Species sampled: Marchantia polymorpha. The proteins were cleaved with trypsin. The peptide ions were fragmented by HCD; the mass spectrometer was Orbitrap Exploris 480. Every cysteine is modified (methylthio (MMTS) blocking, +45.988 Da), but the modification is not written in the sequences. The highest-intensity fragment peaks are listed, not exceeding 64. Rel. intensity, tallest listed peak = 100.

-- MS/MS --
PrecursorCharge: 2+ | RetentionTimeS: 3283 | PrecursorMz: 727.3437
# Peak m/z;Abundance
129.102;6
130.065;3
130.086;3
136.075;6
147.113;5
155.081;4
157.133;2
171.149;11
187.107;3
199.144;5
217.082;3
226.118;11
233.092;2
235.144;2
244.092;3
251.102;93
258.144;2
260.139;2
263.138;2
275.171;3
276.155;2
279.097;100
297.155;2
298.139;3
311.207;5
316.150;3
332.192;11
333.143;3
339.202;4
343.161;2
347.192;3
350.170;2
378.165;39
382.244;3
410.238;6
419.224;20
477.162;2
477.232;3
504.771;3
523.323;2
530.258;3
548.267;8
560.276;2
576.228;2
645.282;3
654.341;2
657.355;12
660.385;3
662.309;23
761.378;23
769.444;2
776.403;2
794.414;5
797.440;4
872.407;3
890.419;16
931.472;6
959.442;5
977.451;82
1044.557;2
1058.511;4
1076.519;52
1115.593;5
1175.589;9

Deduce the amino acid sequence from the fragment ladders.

The precursor m/z of 727.3437 at charge 2+ translates to a neutral mass of 1452.673 Da.

Beginning at water plus a proton (19.018), read the y ions from the C-terminus:
y1 147.113: +128.095 = K
y(n) 275.171: +128.058 = a gap consistent with Q, or A + G
y(n) 332.192: +57.021 = G
y(n) 419.224: +87.032 = S
y(n) 548.267: +129.043 = E
y(n) 662.309: +114.042 = N
y(n) 761.378: +99.069 = V
y(n) 890.419: +129.041 = E
y(n) 977.451: +87.032 = S
y(n) 1076.519: +99.068 = V
y(n) 1175.589: +99.070 = V
Gap between the last y ion and the whole peptide (MH+): 278.09 = a gap consistent with D + Y, or F + M, or M + M(+15.99)

b ladder as read from the N-terminus, with a proton (1.007) as the base:
b2 279.097: +278.090 = a gap consistent with D + Y, or F + M, or M + M(+15.99)
b3 378.165: +99.068 = V
b4 477.232: +99.067 = V

The steps fix <gap 278.090>VVSEVNESG<gap 128.058>K, where a mass stands for residues that they leave open.

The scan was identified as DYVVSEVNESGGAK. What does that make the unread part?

DY weighs 278.090, for the gap of 278.090.
GA weighs 128.059, for the gap of 128.058.
Whole peptide: calculated 1452.673 Da, measured 1452.673.

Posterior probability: 0.99
Peaks accounted for:
147.113 → y1
275.171 → y3
332.192 → y4
419.224 → y5
548.267 → y6
662.309 → y7
761.378 → y8
890.419 → y9
977.451 → y10
1076.519 → y11
1175.589 → y12
279.097 → b2
378.165 → b3
477.232 → b4
129.102 → y1-H2O
130.086 → y1-NH3
258.144 → y3-NH3
530.258 → y6-H2O
645.282 → y7-NH3
872.407 → y9-H2O
959.442 → y10-H2O
1058.511 → y11-H2O
251.102 → a2
350.170 → a3
171.149 → int. VV-CO
187.107 → int. VS
199.144 → int. VV
217.082 → int. SE
235.144 → int. YV-CO
244.092 → int. NE
263.138 → int. YV
298.139 → int. VSE-H2O
316.150 → int. VSE
343.161 → int. EVN
136.075 → imm Y